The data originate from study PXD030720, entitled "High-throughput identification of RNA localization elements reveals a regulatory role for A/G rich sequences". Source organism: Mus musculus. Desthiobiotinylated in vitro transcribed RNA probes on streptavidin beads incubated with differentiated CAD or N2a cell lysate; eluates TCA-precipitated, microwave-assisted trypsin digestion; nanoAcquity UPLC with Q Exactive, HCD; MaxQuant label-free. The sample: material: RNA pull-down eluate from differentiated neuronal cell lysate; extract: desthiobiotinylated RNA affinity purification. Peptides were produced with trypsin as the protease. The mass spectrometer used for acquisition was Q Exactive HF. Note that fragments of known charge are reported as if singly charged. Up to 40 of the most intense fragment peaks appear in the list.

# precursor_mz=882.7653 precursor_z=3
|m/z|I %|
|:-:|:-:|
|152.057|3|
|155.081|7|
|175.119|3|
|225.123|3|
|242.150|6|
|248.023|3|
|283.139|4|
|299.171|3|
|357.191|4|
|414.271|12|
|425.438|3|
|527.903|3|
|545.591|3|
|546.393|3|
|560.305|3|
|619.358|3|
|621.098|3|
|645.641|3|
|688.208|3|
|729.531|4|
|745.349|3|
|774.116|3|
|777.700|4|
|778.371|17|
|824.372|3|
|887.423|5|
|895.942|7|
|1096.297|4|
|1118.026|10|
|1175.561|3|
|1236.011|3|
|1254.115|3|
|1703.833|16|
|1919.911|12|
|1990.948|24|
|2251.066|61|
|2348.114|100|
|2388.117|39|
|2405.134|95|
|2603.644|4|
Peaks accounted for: 175.119 is y1, 225.123 is b2-NH3, 242.150 is b2, 299.171 is b3, 2348.114 is y22, 2388.117 is y23-NH3, 2405.134 is y23
Top hit: LQGAKDISSSC[+57.0215]SLAATLESDATHQR
Est. probability: 0.60
Competing matches: n/a